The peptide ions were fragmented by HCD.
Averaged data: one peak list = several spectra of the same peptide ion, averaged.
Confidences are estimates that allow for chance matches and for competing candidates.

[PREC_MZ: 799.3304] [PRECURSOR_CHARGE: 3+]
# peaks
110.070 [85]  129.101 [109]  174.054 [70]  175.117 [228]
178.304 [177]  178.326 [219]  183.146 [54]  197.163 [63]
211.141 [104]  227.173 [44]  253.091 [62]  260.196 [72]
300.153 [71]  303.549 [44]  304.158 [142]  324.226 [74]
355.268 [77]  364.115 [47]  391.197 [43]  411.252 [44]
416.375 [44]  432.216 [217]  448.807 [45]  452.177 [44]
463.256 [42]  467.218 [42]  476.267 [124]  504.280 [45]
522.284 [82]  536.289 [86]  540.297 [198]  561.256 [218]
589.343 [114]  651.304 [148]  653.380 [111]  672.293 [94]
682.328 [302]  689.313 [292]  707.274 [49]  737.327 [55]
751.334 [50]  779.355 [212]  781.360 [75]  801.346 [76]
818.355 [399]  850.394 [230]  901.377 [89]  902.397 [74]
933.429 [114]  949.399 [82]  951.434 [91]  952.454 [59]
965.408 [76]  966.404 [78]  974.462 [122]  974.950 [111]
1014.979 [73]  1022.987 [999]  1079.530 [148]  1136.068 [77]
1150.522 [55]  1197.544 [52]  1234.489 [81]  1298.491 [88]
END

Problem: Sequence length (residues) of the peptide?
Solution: Length: 20 residues.

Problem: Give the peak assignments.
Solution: y1 +R (175.117); y2 +E (304.158); y3 +Q (432.216); y4 +E (561.256); y5 +Q (689.313); y6 +E (818.355); y7 +M (949.399); y9 +DW[Trioxidation] (1298.491); b3 +IGE (300.153); b6 +VHD (651.304); b8 +GA (779.355); b9 +A (850.394); b10 +T (951.434); y5-NH3 (672.293); b10-H2O (933.429); b10-H2O^2 (467.218); int TM[Oxidation]D (364.115); imm(H) (110.070)

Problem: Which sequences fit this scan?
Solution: IGEVHDGAATM[Oxidation]DW[Trioxidation]MEQEQER - fairly high; IGEVHDGAATMDW[Trioxidation]M[Oxidation]EQEQER - very low
Same sequence; the site is what is uncertain.

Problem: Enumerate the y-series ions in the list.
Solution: y1, y2, y3, y4, y5, y6, y7 and y9.